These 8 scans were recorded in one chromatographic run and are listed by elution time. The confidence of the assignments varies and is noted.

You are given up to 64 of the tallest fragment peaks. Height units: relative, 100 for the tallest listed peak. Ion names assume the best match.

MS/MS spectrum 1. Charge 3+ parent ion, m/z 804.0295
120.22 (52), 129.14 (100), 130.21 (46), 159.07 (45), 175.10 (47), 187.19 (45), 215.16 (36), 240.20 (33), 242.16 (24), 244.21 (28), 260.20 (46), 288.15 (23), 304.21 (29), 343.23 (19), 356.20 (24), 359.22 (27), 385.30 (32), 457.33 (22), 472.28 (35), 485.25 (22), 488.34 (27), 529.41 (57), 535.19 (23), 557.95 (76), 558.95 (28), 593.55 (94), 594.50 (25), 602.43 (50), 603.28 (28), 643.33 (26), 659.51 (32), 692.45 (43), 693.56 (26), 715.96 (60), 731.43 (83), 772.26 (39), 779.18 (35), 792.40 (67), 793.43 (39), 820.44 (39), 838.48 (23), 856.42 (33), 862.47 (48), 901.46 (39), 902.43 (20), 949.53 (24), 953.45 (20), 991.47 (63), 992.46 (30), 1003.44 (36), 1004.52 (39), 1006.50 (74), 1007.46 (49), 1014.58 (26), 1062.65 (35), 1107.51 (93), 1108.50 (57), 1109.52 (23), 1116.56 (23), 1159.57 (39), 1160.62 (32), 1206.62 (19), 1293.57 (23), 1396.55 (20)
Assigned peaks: 260.20 (y2 +LK), 359.22 (y3 +V), 488.34 (y4 +E), 602.43 (y5 +N), 731.43 (y6 +E), 1007.46 (y8 +EM[+15.9949]), 1293.57 (y11 +NS[-18.0106]C), 1396.55 (y12 +C), 356.20 (b4), 457.33 (b5 +T), 643.33 (b6 +W), 772.26 (b7 +E), 901.46 (b8 +E), 1014.58 (b9 +L), 129.14 (y1-H2O), 242.16 (y2-H2O), 159.07 (Imm-W), 902.43 (b8 iso1)
Candidate: GLKGTWEELCNS[-18.0106]CEM[+15.9949]ENEVLK
Match probability: 0.25
Could also be: GLKGTWEELCNSCE[-18.0106]M[+15.9949]ENEVLK (confidence 0.10); another sequence or form (confidence 0.65)

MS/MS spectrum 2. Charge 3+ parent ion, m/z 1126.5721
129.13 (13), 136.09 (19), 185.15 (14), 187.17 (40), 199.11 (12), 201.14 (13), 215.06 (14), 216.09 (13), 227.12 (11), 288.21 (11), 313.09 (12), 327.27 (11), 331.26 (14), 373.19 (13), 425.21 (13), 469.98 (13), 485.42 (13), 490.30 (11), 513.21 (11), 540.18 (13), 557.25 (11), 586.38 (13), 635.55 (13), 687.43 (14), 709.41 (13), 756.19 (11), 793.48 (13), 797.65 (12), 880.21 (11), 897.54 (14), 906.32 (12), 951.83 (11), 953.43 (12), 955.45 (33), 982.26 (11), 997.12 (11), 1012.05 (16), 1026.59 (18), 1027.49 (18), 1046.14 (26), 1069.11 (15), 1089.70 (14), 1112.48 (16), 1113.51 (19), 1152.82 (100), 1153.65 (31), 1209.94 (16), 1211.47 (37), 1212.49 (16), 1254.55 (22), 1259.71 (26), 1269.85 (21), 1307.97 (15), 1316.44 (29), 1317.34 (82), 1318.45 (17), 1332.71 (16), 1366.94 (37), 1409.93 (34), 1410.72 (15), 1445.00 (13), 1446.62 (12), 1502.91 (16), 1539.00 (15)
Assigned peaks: 1254.55 (y12), 955.45 (y18(2+)), 1152.82 (y22(2+)), 1259.71 (y24(2+) +TL), 1317.34 (y25(2+) +N[+0.9840]), 1366.94 (y26(2+) +V), 1409.93 (y27(2+) +S), 1539.00 (y30(2+) +ADA), 215.06 (b2 +TL), 373.19 (b4 +SA), 709.41 (y6-NH3), 187.17 (a2), 136.09 (Imm-Y)
Candidate: TLSADASVN[+0.9840]TLPVVVSREPSVPASCAVSATYER
Match probability: 0.25
Could also be: TLSADASVNTLPVVVSREPSVPASCAVSATYER as its M+1 isotope (confidence 0.10); another sequence or form (confidence 0.65)

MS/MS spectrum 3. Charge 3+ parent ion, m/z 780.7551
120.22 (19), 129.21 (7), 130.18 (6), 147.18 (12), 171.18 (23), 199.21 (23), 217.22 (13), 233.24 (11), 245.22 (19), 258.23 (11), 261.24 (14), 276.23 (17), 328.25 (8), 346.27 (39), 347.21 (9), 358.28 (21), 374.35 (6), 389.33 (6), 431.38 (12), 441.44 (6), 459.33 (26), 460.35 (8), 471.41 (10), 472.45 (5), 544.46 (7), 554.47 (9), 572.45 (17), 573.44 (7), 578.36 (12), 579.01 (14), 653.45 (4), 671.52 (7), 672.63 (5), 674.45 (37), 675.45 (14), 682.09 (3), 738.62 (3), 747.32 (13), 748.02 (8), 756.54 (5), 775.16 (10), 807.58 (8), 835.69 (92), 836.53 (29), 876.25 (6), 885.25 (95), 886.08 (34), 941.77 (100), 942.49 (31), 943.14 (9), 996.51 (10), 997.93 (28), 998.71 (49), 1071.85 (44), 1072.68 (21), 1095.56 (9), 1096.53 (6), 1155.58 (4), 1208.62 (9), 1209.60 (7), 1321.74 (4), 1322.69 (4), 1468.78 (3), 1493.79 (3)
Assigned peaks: no ion series assigned
Candidate: not identified

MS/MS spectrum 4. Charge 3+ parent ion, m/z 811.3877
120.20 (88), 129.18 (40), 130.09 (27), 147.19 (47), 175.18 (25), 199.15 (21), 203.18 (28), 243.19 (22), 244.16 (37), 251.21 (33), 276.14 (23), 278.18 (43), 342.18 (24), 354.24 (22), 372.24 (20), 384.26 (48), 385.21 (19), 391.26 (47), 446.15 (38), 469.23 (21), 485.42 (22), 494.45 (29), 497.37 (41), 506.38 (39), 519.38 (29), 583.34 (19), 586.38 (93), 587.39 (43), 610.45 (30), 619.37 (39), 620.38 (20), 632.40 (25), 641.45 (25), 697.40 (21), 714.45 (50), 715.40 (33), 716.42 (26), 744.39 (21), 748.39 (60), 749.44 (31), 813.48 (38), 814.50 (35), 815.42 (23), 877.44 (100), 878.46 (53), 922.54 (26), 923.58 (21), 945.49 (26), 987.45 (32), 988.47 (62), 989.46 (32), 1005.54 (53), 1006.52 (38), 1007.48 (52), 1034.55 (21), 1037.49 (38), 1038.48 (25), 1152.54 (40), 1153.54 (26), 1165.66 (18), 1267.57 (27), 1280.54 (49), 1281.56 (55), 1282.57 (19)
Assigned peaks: 147.19 (y1 +K), 278.18 (y2 +M), 391.26 (y3 +L), 506.38 (y4 +D), 619.37 (y5 +L), 748.39 (y6 +E), 877.44 (y7 +E), 1005.54 (y8 +Q), 1152.54 (y9 +F), 1267.57 (y10 +D), 384.26 (b3 +FVH), 497.37 (b4 +L), 610.45 (b5 +L), 354.24 (b6(2+) +D(-18.01)), 922.54 (b8 +QS), 1037.49 (b9 +D), 519.38 (b9(2+)), 1165.66 (b10 +Q), 583.34 (b10(2+)), 1280.54 (b11 +D), 714.45 (b12(2+) +F), 129.18 (y1-H2O), 120.20 (Imm-F), 620.38 (y5 iso1), 749.44 (y6 iso1), 878.46 (y7 iso1), 1006.52 (y8 iso1), 1038.48 (b9 iso1), 1153.54 (y9 iso1)
Candidate: FVHLLD(-18.01)QSDQDFQEELDLMK
Match probability: 0.55
Could also be: FVHLLDQSD(-18.01)QDFQEELDLMK (confidence 0.20); FVHLLDQS(-18.01)DQDFQEELDLMK (confidence 0.10)
Protein match: Ras GTPase-activating-like protein IQGAP1 (IQGAP1, P46940); Taxon: Homo sapiens

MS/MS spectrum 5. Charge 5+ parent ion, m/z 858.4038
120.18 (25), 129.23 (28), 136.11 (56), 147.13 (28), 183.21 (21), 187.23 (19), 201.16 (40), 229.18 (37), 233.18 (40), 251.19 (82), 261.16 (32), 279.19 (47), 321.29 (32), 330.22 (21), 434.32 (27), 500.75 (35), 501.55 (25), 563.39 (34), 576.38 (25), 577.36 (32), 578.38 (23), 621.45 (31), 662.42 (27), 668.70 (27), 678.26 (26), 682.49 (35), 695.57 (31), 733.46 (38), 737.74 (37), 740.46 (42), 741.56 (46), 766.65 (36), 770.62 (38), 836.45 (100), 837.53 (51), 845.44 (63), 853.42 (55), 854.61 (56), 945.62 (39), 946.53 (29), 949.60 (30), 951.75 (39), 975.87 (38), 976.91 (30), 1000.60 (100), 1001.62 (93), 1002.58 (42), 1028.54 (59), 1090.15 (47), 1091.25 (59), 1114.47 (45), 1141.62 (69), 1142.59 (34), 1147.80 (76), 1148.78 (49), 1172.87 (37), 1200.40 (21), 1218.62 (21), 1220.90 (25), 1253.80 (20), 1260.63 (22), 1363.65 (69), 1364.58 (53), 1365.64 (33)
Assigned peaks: 147.13 (y1 +K), 321.29 (y3 +SS), 434.32 (y4 +I), 563.39 (y5 +E), 662.42 (y6 +V), 733.46 (y7 +A), 836.45 (y8 +C), 949.60 (y9 +I), 1363.65 (y13), 682.49 (y13(2+)), 261.16 (b2 +YP), 845.44 (b8), 945.62 (b17(2+)), 975.87 (b26(3+)), 1090.15 (b29(3+) +PMD), 129.23 (y1-H2O), 233.18 (a2), 854.61 (p-H2O(5+)), 120.18 (Imm-F), 136.11 (Imm-Y), 837.53 (y8 iso1), 1364.58 (y13 iso1)
Candidate: YPLNGEGNPYSMLHSNDHTLSFIAHQPMDAICAVEISSK as its M+1 isotope
Match probability: 0.55
Could also be: YPLN[+0.9840]GEGNPYSMLHSNDHTLSFIAHQPMDAICAVEISSK (confidence 0.10); YPLNGEGNPYSMLHSN[+0.9840]DHTLSFIAHQPMDAICAVEISSK (confidence 0.10); YPLNGEGNPYSMLHSNDHTLSFIAHQ[+0.9840]PMDAICAVEISSK (confidence 0.05); another sequence or form (confidence 0.20)
Protein match: Serine/threonine-protein kinase MRCK alpha (CDC42BPA, Q5VT25); Taxon: Homo sapiens

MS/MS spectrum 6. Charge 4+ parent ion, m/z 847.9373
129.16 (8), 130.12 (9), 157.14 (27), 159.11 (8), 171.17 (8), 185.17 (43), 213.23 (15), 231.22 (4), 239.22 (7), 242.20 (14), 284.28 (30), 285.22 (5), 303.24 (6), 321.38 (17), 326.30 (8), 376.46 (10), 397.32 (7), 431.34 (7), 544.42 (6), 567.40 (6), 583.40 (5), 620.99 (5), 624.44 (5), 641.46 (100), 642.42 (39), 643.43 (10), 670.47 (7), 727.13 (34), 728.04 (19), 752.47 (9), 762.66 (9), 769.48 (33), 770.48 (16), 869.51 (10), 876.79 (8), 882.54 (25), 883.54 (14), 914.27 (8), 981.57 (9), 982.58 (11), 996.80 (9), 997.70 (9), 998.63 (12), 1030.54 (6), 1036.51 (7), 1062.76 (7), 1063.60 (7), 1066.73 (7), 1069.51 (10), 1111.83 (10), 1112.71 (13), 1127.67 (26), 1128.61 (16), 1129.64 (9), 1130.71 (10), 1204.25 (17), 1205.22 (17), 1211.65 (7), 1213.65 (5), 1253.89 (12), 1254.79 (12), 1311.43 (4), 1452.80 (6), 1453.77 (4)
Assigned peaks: 303.24 (y2 +QR), 431.34 (y3 +Q), 544.42 (y4 +L), 641.46 (y5 +P), 321.38 (y5(2+)), 769.48 (y6 +Q), 882.54 (y7 +L), 981.57 (y8 +V), 1211.65 (y10 +TE), 185.17 (b2 +AL), 284.28 (b3 +V), 397.32 (b4 +L), 1112.71 (b11), 1213.65 (b12 +T), 1204.25 (b21(2+)), 1253.89 (b22(2+) +V), 624.44 (y5-NH3), 752.47 (y6-NH3), 1130.71 (b20-H2O(2+)), 157.14 (a2 or y1-H2O), 159.11 (Imm-W), 642.42 (y5 iso1), 770.48 (y6 iso1), 883.54 (y7 iso1)
Candidate: ALVLGGFAHMDTETKQQYWTEVLQPLQQR as its M+1 isotope
Match probability: 0.98
Modified residues: none; Formula: C152H235N41O45S; Protein match: Exportin-4 (XPO4, Q9C0E2); Taxon: Homo sapiens; Order taken from the database: A1-L2, G5-D11, E13-W19, T20-E21, Q28-R29

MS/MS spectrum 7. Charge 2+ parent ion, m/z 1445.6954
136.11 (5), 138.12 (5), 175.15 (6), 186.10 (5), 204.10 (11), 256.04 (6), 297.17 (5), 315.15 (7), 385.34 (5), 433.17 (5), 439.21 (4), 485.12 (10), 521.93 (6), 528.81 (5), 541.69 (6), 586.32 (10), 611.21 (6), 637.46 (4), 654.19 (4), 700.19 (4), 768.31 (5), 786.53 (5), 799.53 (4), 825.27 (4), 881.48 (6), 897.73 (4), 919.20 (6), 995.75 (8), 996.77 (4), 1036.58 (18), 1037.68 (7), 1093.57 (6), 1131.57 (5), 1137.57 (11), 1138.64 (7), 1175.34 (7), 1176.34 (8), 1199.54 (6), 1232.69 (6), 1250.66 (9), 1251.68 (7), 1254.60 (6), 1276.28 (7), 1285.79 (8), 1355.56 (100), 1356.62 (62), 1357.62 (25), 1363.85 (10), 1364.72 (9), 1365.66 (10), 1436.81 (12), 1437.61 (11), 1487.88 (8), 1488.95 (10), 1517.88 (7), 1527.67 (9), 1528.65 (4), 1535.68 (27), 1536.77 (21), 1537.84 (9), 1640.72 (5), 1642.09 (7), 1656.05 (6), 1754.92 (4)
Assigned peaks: no ion series assigned
Candidate: no confident match

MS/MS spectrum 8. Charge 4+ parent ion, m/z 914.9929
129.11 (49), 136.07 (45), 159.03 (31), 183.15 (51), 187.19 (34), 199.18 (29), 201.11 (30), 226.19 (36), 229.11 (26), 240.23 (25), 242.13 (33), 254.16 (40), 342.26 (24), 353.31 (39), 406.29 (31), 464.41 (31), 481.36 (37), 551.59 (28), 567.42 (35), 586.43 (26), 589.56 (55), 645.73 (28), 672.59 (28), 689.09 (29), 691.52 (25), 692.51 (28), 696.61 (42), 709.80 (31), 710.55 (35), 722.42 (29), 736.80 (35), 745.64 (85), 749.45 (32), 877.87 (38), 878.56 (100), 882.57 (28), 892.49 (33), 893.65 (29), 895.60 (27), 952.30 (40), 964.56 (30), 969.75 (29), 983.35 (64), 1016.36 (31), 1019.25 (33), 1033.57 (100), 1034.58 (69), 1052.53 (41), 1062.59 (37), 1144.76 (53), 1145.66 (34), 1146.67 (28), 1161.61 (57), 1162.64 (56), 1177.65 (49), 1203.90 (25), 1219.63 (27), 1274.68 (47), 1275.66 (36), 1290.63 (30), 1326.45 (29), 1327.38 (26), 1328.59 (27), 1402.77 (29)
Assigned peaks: 406.29 (y4), 1033.57 (y10), 1161.61 (y11 +Q), 1274.68 (y12 +I), 1402.77 (y13 +Q), 983.35 (y19(2+)), 892.49 (b10), 1062.59 (b12 +AV), 1177.65 (b13 +D), 589.56 (b13(2+)), 1290.63 (b14 +L), 645.73 (b14(2+)), 709.80 (b15(2+) +Q), 745.64 (b16(2+) +A), 129.11 (y1-H2O), 1034.58 (y10 iso1), 1275.66 (y12 iso1)
Candidate: IGGQGSGHVVAVDLQAMAPLPGVVQIQGDITQLSTAK as its M+1 isotope
Match probability: 0.80
Could also be: IGGQGSGHVVAVDLQAMAPLPGVVQIQGDITQ(+0.98)LSTAK (confidence 0.10)
Protein match: tRNA (cytidine(32)/guanosine(34)-2'-O)-methyltransferase (FTSJ1, Q9UET6); Taxon: Homo sapiens

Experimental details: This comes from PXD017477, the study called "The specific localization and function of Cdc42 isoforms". Sample: Homo sapiens. The study asks whether the two splice isoforms of CDC42, the ubiquitous (CDC42u) and the brain isoform (CDC42b), bind different partners. GFP-tagged constitutively active forms of each isoform, and a GFP-only control, were expressed in HEK cells and pulled down with GFP-Trap beads. Co-precipitated proteins were identified by LC-MS/MS with 4 replicates per condition. Sample conditions: strain: HEK; material: cell lysate; extract: GFP-Trap immunoprecipitation, on-bead trypsin/LysC digest; time: 2 days after transfection. Cleaved with trypsin. Acquisition: HCD on Orbitrap Fusion. Expect fragment mass errors of up to 0.5 m/z.